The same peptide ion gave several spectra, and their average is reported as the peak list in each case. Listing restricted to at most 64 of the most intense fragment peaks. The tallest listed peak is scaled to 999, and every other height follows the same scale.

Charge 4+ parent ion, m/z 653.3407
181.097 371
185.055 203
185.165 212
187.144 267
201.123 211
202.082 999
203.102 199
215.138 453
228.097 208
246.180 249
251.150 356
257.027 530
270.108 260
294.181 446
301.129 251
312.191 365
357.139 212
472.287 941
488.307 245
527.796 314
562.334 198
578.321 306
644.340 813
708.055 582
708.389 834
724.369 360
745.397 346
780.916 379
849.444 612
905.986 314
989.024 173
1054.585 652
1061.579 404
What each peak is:
246.180  y2
488.307  y4
1054.585  y9
527.796  y9²⁺
578.321  y10²⁺
780.916  y13²⁺
849.444  y14²⁺
905.986  y15²⁺
1061.579  y18²⁺
708.055  y18³⁺
202.082  b2
185.055  b2-NH3
294.181  internal PTI-H2O
312.191  internal PTI
562.334  internal PTIIH
708.389  y18³⁺ M+1
Hits: {"NSGTEPTIIHYLETPPTRDELVK": 0.90}
Mods: none
Theoretical neutral mass: 2609.3337 Da
Explained intensity: 54%
Bonds covered: 9 of 22
Source protein: Arsenate reductase (arsC, P0AB96)
Residues: 24-46
Order not fixed by the main ion series: N1-S2, G3-E5, P6-I8, Y11-E13, P15-D19, E20-L21, V22-K23

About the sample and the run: Species of origin: Escherichia coli. These are HCD spectra.